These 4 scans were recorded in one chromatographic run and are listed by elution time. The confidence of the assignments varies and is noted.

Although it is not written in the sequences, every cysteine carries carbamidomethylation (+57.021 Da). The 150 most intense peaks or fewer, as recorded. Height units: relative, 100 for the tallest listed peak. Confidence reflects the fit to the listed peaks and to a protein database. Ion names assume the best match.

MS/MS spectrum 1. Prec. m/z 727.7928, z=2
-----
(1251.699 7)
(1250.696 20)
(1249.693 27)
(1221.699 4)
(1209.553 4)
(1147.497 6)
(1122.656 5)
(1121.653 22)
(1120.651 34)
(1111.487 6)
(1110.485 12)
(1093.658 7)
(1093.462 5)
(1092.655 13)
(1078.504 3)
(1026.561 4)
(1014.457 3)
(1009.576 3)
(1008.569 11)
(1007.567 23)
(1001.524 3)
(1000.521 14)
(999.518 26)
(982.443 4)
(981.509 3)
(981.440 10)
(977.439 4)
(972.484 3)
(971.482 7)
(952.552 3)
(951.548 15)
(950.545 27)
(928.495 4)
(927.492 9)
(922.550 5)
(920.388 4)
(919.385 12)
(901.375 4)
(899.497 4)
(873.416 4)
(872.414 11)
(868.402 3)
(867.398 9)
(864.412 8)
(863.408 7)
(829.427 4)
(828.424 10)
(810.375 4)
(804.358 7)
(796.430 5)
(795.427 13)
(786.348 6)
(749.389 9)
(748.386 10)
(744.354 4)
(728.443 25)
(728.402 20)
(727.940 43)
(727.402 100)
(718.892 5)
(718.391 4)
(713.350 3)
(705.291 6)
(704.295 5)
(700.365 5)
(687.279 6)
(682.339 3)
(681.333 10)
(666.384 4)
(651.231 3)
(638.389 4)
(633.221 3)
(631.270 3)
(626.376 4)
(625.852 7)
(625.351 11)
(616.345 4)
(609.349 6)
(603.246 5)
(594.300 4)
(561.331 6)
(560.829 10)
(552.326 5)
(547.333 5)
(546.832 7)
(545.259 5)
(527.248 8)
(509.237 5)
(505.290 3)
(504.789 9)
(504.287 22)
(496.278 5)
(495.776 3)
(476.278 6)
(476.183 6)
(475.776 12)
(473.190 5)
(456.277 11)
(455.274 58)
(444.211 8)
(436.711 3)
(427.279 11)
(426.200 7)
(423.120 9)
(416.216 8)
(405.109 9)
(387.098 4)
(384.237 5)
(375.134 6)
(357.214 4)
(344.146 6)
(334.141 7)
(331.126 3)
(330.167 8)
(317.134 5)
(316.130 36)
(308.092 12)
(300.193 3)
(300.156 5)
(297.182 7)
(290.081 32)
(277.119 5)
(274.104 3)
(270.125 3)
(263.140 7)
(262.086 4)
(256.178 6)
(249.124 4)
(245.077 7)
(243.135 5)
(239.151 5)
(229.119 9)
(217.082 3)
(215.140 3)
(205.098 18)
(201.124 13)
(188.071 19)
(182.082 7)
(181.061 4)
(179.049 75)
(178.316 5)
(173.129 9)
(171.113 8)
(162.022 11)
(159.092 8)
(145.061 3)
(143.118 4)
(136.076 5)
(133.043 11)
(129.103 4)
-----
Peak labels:
m/z 133.043: C(cam) immonium
m/z 179.049: y1+
m/z 274.104: b3+
m/z 290.081: y2-H2O+
m/z 308.092: y2+
m/z 331.126: b4+
m/z 344.146: int. DLD
m/z 375.134: int. CVD
m/z 405.109: y3-H2O+
m/z 416.216: a5+
m/z 423.120: y3+
m/z 426.200: b5-H2O+
m/z 444.211: b5+
m/z 473.190: int. DLDE
m/z 476.183: int. TCVD
m/z 527.248: b6-H2O+
m/z 545.259: b6+
m/z 633.221: y5-H2O+
m/z 651.231: y5+
m/z 687.279: b7-H2O+
m/z 705.291: b7+
m/z 786.348: b8-H2O+
m/z 804.358: b8+
m/z 901.375: b9-H2O+
m/z 919.385: b9+
m/z 920.388: b9+ 13C
m/z 1014.457: b10-H2O+
m/z 1147.497: b11+
Sequence: TGDGLTCVDLDEC
Confidence in the match: 99%
Formula: C56H91N15O26S2; Cleavages seen: 10 of 12; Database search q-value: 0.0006; Species: Homo sapiens; Peptide ends: one end was not made by the enzyme

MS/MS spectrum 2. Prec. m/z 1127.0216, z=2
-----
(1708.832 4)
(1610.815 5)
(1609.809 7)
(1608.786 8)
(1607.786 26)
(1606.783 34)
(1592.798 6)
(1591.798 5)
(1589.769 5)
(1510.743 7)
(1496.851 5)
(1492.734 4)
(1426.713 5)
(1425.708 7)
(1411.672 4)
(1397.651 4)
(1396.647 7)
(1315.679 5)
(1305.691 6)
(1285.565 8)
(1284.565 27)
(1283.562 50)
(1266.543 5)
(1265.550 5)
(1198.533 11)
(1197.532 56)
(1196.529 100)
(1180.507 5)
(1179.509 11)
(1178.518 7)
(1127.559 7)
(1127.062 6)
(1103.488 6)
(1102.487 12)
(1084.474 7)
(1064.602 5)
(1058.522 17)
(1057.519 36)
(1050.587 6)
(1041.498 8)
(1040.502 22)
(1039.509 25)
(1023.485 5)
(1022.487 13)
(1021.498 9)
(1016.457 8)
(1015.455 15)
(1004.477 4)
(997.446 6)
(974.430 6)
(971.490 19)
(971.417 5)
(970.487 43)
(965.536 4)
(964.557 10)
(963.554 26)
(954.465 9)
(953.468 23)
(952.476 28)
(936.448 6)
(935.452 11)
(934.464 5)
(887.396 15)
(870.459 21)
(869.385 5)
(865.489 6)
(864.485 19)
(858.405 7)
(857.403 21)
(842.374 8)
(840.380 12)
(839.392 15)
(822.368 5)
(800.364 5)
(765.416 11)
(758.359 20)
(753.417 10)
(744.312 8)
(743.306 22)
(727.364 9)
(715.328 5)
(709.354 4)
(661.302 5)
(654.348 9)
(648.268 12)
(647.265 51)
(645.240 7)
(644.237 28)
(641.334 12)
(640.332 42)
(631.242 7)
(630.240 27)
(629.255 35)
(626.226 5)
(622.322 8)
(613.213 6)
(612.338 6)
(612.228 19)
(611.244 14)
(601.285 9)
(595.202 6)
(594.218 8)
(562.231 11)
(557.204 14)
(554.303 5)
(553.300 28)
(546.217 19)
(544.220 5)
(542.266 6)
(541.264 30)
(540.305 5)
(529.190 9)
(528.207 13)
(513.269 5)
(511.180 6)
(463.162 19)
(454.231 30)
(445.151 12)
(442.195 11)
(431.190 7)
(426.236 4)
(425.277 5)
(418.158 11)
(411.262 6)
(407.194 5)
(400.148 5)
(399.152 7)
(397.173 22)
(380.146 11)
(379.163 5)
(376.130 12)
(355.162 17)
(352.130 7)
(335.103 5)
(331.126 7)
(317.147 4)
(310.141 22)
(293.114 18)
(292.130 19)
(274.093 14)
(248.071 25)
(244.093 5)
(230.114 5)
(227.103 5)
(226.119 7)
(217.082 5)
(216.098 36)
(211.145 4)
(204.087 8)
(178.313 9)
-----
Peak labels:
m/z 211.145: int. PI
m/z 216.098: b2+
m/z 226.119: int. PQ
m/z 230.114: int. QT
m/z 248.071: int. SC
m/z 292.130: y2-H2O+
m/z 293.114: y2-NH3+
m/z 310.141: y2+
m/z 317.147: int. SQT
m/z 331.126: b3+
m/z 335.103: int. SCS
m/z 355.162: int. PQE
m/z 376.130: int. CSQ
m/z 379.163: y3-H2O+
m/z 380.146: y3-NH3+
m/z 397.173: y3+
m/z 400.148: b4-H2O+
m/z 411.262: int. PILS
m/z 418.158: b4+
m/z 425.277: int. TPIL
m/z 426.236: int. LSPQ
m/z 442.195: int. SPQE
m/z 454.231: int. PQEV
m/z 463.162: int. SCSQ
m/z 528.207: b5-H2O+
m/z 529.190: b5-NH3+
m/z 546.217: b5+
m/z 553.300: int. PQEVV
m/z 554.303: int. PQEVV 13C
m/z 557.204: y4+
m/z 626.226: y5-H2O+
m/z 629.255: b6-H2O+
m/z 630.240: b6-NH3+
m/z 631.242: b6-NH3+ 13C
m/z 640.332: int. PQEVVS
m/z 641.334: int. PQEVVS 13C
m/z 644.237: y5+
m/z 645.240: y5+ 13C
m/z 647.265: b6+
m/z 648.268: b6+ 13C
m/z 743.306: y6+
m/z 744.312: y6+ 13C
m/z 839.392: b8-H2O+
m/z 840.380: b8-NH3+
m/z 842.374: y7+
m/z 857.403: b8+
m/z 858.405: b8+ 13C
m/z 952.476: b9-H2O+
m/z 970.487: b9+
m/z 971.417: y8+
m/z 971.490: b9+ 13C
m/z 1039.509: b10-H2O+
m/z 1057.519: b10+
m/z 1058.522: b10+ 13C
m/z 1178.518: y10-H2O+
m/z 1179.509: y10-NH3+
m/z 1180.507: y10-NH3+ 13C
m/z 1196.529: y10+
m/z 1197.532: y10+ 13C
m/z 1198.533: y10+ 13C2
m/z 1265.550: y11-H2O+
m/z 1266.543: y11-NH3+
m/z 1283.562: y11+
m/z 1284.565: y11+ 13C
m/z 1285.565: y11+ 13C2
m/z 1396.647: y12+
m/z 1397.651: y12+ 13C
m/z 1411.672: b13+
m/z 1492.734: b14-H2O+
m/z 1510.743: b14+
m/z 1589.769: y14-NH3+
m/z 1591.798: b15-H2O+
m/z 1592.798: b15-NH3+
m/z 1606.783: y14+
m/z 1607.786: y14+ 13C
m/z 1608.786: y14+ 13C2
m/z 1609.809: b15+
m/z 1610.815: b15+ 13C
Sequence: TNN(+0.98)SQTPILSPQEVVSCSQY
Confidence in the match: 60%
Other contenders: TN(+0.98)NSQTPILSPQEVVSCSQY - 35%
Positional isomers that this scan does not fully resolve.
Species: Homo sapiens

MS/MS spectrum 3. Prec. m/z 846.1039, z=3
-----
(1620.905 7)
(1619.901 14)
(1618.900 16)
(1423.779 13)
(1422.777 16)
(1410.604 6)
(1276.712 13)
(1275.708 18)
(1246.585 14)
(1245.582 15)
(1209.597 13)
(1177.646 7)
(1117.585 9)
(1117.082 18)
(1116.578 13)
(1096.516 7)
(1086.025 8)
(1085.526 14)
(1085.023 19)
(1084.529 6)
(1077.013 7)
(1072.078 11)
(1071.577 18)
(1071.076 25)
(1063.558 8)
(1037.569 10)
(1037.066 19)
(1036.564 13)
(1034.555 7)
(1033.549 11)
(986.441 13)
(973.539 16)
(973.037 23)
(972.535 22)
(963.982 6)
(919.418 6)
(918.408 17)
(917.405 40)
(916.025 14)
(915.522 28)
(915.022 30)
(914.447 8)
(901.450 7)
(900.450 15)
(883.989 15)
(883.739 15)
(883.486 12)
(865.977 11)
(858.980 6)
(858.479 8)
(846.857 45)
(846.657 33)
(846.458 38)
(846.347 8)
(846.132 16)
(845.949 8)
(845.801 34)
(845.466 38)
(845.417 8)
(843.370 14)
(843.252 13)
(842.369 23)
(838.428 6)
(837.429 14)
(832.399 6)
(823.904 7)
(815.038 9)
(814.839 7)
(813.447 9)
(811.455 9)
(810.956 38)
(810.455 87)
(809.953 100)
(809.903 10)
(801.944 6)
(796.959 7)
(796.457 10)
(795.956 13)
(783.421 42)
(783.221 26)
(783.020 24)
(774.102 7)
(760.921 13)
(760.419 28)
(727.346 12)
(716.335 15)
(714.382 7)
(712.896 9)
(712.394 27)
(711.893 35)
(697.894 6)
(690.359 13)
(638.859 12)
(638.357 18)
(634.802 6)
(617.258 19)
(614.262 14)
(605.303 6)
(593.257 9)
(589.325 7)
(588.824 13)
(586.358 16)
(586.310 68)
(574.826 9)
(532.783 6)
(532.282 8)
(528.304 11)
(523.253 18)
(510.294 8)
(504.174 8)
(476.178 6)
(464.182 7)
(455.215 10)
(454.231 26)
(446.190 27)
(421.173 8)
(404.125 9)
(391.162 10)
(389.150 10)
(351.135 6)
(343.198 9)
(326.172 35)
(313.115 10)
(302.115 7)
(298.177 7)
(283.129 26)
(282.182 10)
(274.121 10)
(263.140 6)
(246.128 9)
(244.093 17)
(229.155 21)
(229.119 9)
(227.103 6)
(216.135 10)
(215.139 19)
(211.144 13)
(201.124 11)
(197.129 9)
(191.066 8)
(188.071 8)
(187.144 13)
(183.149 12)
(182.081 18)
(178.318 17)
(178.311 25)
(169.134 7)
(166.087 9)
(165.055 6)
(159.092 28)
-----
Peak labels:
m/z 191.066: y2+
m/z 216.135: b2+
m/z 326.172: int. PID
m/z 389.150: int. CID
m/z 404.125: int. DQC
m/z 454.231: int. LPEN
m/z 464.182: y4+
m/z 532.282: b10++
m/z 532.783: b10++ 13C
m/z 586.358: b6+
m/z 588.824: b11++
m/z 589.325: b11++ 13C
m/z 614.262: int. PIDQC
m/z 638.357: b12++
m/z 638.859: b12++ 13C
m/z 690.359: int. PENHIV
m/z 711.893: b13++
m/z 712.394: b13++ 13C
m/z 712.896: b13++ 13C2
m/z 727.346: int. PIDQCI
m/z 760.419: b14++
m/z 760.921: b14++ 13C
m/z 809.953: b15++
m/z 810.455: b15++ 13C
m/z 810.956: b15++ 13C2
m/z 811.455: b15++ 13C3
m/z 858.479: b16++
m/z 858.980: b16++ 13C
m/z 915.022: b17++
m/z 915.522: b17++ 13C
m/z 916.025: b17++ 13C2
m/z 917.405: y8+
m/z 918.408: y8+ 13C
m/z 919.418: y8+ 13C2
m/z 972.535: b18++
m/z 973.037: b18++ 13C
m/z 973.539: b18++ 13C2
m/z 1036.564: b19++
m/z 1037.066: b19++ 13C
m/z 1037.569: b19++ 13C2
m/z 1063.558: b10+
m/z 1116.578: b20++
m/z 1117.082: b20++ 13C
m/z 1117.585: b20++ 13C2
m/z 1275.708: b12+
m/z 1276.712: b12+ 13C
m/z 1422.777: b13+
m/z 1423.779: b13+ 13C
m/z 1618.900: b15+
m/z 1619.901: b15+ 13C
m/z 1620.905: b15+ 13C2
Sequence: SKSLGLPENHIVFPVPIDQCIDG as its M+1 isotope
Confidence in the match: 99%
Formula: C113H179N29O35S; Cleavages seen: 14 of 22; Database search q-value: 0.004; Species: Homo sapiens

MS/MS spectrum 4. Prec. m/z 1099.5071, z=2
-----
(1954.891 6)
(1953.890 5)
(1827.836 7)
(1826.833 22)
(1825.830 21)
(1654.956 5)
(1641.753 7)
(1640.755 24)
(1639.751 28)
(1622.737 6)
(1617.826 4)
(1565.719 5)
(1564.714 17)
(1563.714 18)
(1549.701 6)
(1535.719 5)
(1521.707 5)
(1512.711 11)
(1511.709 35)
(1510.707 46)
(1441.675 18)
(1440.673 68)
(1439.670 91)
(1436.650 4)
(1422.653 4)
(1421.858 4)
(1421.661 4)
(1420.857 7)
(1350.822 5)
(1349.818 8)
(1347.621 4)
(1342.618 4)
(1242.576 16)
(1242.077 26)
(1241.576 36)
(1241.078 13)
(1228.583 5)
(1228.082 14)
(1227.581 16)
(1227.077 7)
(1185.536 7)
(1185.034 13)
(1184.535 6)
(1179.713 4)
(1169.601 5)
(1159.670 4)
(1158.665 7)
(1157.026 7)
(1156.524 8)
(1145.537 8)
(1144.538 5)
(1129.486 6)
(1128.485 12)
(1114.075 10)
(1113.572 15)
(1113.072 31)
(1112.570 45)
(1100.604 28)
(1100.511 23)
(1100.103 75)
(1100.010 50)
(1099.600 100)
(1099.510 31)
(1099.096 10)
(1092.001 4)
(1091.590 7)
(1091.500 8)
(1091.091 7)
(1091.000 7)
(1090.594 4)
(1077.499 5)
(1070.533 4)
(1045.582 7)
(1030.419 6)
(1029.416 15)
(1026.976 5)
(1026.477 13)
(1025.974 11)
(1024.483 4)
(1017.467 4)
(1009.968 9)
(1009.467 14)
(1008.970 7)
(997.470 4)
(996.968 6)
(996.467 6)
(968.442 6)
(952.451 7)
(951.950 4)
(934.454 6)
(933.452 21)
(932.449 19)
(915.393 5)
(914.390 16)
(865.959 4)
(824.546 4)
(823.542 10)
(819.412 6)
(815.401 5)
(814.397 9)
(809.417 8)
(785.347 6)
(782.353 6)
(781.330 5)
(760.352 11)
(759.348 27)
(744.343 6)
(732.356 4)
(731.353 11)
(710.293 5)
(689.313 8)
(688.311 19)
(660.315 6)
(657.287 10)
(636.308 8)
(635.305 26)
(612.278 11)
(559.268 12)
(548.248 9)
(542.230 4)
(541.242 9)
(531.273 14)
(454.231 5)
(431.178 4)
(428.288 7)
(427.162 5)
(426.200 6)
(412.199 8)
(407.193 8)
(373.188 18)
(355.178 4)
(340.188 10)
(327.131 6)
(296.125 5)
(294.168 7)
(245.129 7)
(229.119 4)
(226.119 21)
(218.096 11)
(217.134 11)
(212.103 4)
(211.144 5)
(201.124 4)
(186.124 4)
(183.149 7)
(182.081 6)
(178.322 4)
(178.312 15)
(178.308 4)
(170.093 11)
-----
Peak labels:
m/z 182.081: y1+
m/z 183.149: int. PL-CO
m/z 211.144: int. PL
m/z 217.134: a2+
m/z 226.119: int. PQ
m/z 245.129: b2+
m/z 296.125: y2+
m/z 340.188: int. PLE
m/z 355.178: b3-H2O+
m/z 373.188: b3+
m/z 412.199: int. PQW
m/z 454.231: int. PLEN
m/z 531.273: a4+
m/z 541.242: int. PQWE
m/z 559.268: b4+
m/z 612.278: int. PQWEA
m/z 635.305: y5+
m/z 636.308: y5+ 13C
m/z 660.315: a5+
m/z 688.311: b5+
m/z 689.313: b5+ 13C
m/z 731.353: a6+
m/z 732.356: a6+ 13C
m/z 759.348: b6+
m/z 760.352: b6+ 13C
m/z 914.390: y7+
m/z 915.393: y7+ 13C
m/z 1029.416: y8+
m/z 1030.419: y8+ 13C
m/z 1070.533: b9+
m/z 1091.000: p-NH3++
m/z 1091.500: p-NH3++ 13C
m/z 1092.001: p-NH3++ 13C2
m/z 1099.510: p++
m/z 1100.010: p++ 13C
m/z 1100.511: p++ 13C2
m/z 1128.485: y9+
m/z 1129.486: y9+ 13C
m/z 1169.601: b10+
m/z 1241.576: y10+
m/z 1242.576: y10+ 13C
m/z 1342.618: y11+
m/z 1421.661: y12-H2O+
m/z 1422.653: y12-H2O+ 13C
m/z 1439.670: y12+
m/z 1440.673: y12+ 13C
m/z 1441.675: y12+ 13C2
m/z 1510.707: y13+
m/z 1511.709: y13+ 13C
m/z 1512.711: y13+ 13C2
m/z 1535.719: a13+
m/z 1563.714: b13+
m/z 1564.714: b13+ 13C
m/z 1565.719: b13+ 13C2
m/z 1622.737: y14-NH3+
m/z 1639.751: y14+
m/z 1640.755: y14+ 13C
m/z 1641.753: y14+ 13C2
m/z 1825.830: y15+
m/z 1826.833: y15+ 13C
m/z 1827.836: y15+ 13C2
m/z 1953.890: y16+
m/z 1954.891: y16+ 13C
Sequence: FPQWEAPTLVDEQPLENY with a sodium ion in place of a proton (+21.982 Da); the site is not settled
Confidence in the match: 90%

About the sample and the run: Sampled organism(s): Homo sapiens. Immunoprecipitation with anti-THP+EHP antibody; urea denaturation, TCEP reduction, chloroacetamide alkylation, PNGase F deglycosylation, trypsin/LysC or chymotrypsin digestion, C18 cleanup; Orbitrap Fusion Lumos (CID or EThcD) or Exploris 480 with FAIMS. Sample conditions: method: Orbitrap Fusion Lumos, chymotrypsin digest, EThcD. The peptides result from digestion with chymotrypsin. Peptide fragmentation: HCD.